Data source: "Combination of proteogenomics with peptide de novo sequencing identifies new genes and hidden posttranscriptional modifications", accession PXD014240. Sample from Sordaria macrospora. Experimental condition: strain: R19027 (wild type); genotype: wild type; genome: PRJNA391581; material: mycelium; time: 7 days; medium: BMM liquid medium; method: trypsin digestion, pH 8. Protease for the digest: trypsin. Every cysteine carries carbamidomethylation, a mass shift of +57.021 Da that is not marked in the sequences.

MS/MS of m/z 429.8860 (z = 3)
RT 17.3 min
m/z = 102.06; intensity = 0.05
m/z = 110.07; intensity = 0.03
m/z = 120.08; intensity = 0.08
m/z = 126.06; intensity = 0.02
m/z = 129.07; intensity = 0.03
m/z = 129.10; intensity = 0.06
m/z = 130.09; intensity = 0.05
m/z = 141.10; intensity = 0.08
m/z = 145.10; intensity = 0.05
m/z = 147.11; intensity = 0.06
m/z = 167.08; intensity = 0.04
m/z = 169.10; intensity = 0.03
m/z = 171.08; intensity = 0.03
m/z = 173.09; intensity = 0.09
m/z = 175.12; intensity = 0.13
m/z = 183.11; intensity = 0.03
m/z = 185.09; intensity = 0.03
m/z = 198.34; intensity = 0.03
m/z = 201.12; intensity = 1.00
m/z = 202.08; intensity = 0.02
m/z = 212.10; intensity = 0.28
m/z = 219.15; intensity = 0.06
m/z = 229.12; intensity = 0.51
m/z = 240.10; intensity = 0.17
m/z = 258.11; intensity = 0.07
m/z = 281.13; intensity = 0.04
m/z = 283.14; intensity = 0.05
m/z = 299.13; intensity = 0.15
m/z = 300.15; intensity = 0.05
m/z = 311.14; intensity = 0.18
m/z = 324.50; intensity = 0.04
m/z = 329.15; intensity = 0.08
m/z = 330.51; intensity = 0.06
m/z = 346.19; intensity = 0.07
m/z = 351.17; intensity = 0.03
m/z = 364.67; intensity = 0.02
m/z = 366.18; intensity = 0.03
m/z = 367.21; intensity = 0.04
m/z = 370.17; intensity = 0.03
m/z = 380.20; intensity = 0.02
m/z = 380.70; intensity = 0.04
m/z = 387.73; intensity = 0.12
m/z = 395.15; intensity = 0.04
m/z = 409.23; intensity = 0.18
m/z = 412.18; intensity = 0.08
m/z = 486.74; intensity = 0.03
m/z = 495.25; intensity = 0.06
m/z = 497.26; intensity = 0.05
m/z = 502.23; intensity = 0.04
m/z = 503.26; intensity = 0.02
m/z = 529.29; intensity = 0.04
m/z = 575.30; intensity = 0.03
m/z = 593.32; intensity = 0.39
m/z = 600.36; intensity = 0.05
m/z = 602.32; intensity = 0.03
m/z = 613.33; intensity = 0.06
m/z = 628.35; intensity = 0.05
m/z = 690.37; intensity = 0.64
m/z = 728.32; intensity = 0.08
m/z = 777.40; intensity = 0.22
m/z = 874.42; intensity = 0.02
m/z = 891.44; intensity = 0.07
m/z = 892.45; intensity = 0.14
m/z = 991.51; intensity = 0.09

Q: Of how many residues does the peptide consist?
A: 12 amino acid residues.

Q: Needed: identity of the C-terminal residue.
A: The residue is arginine (R).

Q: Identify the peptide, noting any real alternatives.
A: DLAPNSPPSPHR, probability 0.99

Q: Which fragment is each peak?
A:
m/z 110.07: Imm-H
m/z 141.10: int. AP-28
m/z 167.08: int. SP-18
m/z 169.10: int. AP
m/z 175.12: y(1)
m/z 185.09: int. SP
m/z 201.12: a(2)
m/z 202.08: int. NS
m/z 212.10: int. PN
m/z 229.12: b(2)
m/z 281.13: int. PNS-18
m/z 283.14: int. APN
m/z 299.13: int. PNS
m/z 300.15: b(3)
m/z 370.17: int. APNS
m/z 380.20: y(7)-18^2+
m/z 409.23: y(3)
m/z 575.30: y(5)-18
m/z 593.32: y(5)
m/z 690.37: y(6)
m/z 777.40: y(7)
m/z 874.42: y(8)-17
m/z 891.44: y(8)

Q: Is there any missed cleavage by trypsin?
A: Zero missed sites.